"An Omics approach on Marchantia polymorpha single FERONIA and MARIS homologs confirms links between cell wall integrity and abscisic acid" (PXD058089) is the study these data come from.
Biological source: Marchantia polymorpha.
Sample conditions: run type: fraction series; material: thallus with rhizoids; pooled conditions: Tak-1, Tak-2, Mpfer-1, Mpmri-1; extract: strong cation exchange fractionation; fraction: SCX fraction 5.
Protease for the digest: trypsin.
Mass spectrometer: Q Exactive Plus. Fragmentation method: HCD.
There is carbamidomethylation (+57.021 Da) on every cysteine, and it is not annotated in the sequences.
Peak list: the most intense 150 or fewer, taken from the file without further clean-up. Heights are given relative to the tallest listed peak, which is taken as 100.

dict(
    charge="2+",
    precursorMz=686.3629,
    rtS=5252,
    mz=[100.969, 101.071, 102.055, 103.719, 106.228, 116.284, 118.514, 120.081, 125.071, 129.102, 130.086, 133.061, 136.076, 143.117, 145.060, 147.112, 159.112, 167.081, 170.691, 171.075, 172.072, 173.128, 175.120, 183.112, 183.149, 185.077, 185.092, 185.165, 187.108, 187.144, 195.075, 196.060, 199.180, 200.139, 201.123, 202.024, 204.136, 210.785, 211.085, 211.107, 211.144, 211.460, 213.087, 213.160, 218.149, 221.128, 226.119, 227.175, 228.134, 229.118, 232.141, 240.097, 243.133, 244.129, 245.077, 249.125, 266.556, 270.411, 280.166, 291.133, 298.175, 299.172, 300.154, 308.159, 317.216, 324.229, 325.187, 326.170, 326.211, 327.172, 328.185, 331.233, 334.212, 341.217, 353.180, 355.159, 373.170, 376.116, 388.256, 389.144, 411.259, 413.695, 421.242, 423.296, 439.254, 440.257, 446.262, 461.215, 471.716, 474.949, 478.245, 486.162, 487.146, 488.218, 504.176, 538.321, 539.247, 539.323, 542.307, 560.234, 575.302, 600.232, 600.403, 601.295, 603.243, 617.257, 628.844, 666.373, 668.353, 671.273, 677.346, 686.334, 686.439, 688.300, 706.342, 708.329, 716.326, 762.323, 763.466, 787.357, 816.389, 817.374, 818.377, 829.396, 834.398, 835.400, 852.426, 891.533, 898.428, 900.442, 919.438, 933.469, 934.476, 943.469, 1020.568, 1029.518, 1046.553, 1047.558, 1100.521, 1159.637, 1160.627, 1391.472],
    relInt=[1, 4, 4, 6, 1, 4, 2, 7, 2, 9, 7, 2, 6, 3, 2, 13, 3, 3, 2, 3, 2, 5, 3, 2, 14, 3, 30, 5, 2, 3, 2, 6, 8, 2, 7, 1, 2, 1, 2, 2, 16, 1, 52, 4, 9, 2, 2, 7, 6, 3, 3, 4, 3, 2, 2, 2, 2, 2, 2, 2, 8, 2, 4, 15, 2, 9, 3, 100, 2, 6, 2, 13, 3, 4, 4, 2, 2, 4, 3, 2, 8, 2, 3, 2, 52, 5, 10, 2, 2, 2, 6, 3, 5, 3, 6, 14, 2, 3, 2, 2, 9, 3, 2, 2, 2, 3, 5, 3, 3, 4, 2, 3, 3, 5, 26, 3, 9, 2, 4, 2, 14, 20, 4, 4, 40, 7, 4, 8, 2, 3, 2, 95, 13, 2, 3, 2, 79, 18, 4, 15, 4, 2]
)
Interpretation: DPILVQMEDLAK (confident, 99%)
Mods: none
Calculated mass: 1370.7116 Da
Error: -0.2 ppm
Intensity explained: 77%
Bonds covered: 11 of 11
Marked peaks: 147.112: y1; 218.149: y2; 331.233: y3; 446.262: y4; 575.302: y5; 706.342: y6; 834.398: y7; 933.469: y8; 1046.553: y9; 1159.637: y10; 628.844: y11^2; 213.087: b2; 326.170: b3; 439.254: b4; 538.321: b5; 129.102: y1-18; 130.086: y1-17; 200.139: y2-18; 201.123: y2-17; 816.389: y7-18; 817.374: y7-17; 1029.518: y9-17; 195.075: b2-18; 308.159: b3-18; 421.242: b4-18; 185.092: a2; 298.175: a3; 411.259: a4; 183.149: internal-PI-28; 185.165: internal-LV-28; 199.180: internal-IL-28; 211.144: internal-PI; 213.160: internal-LV; 227.175: internal-IL; 228.134: internal-VQ; 229.118: internal-DL; 245.077: internal-ED; 300.154: internal-DLA; 324.229: internal-PIL; 341.217: internal-LVQ; 376.116: internal-MED; 423.296: internal-PILV; 488.218: internal-VQME; 504.176: internal-QMED; 101.071: imm. Q; 102.055: imm. E; 327.172: b3 iso1; 440.257: b4 iso1; 539.323: b5 iso1; 818.377: y7-17 iso1; 835.400: y7 iso1; 934.476: y8 iso1; 1047.558: y9 iso1